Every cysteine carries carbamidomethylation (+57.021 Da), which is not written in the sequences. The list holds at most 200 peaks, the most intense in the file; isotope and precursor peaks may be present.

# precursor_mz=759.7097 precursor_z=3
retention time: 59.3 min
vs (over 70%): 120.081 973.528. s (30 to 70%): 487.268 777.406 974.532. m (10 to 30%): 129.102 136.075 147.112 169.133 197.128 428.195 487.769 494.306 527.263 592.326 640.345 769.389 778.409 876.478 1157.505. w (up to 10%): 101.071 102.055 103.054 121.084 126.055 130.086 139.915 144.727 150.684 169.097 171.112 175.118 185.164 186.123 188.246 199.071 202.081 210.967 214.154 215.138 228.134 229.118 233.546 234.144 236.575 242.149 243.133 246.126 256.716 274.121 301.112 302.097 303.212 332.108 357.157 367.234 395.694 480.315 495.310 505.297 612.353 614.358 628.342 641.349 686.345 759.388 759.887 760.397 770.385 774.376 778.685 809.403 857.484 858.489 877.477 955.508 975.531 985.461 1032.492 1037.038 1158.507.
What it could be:
- CPVAVLESEDGFPVGQSGTLSK | 99%
Modifications: only the fixed ones | Molecular formula: C98H157N25O35S | Calculated mass: 2276.0995 Da | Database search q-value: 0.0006 | Protein: Beta-arrestin-1-like isoform X1 (LOC116300307, A0A6P8IEZ3)
Peak labels: 101.071 (Q immonium); 102.055 (E immonium); 120.081 (F immonium); 121.084 (F immonium 13C); 129.102 (y1-H2O); 130.086 (y1-NH3); 147.112 (y1); 169.133 (PV-CO internal); 171.112 (VA internal); 197.128 (PV internal); 215.138 (TL internal); 234.144 (y2); 243.133 (LE internal); 302.097 (EDG internal); 332.108 (SED internal); 357.157 (b3); 367.234 (PVAV internal); 428.195 (b4); 480.315 (PVAVL internal); 487.268 (y10(2+)); 487.769 (y10(2+) 13C); 505.297 (y5); 527.263 (b5); 592.326 (y6); 612.353 (a6); 640.345 (b6); 641.349 (b6 13C); 769.389 (b7); 777.406 (y8); 778.409 (y8 13C); 876.478 (y9); 877.477 (y9 13C); 955.508 (y10-H2O); 973.528 (y10); 974.532 (y10 13C); 975.531 (y10 13C2); 985.461 (b9); 1157.505 (b11); 1158.507 (b11 13C)

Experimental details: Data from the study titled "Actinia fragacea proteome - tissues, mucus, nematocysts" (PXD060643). This sample is of Actinia fragacea origin. Sample details: extract: SDT buffer protein extract, trypsin digest. Digestion enzyme: trypsin. MS/MS acquired on Q Exactive HF.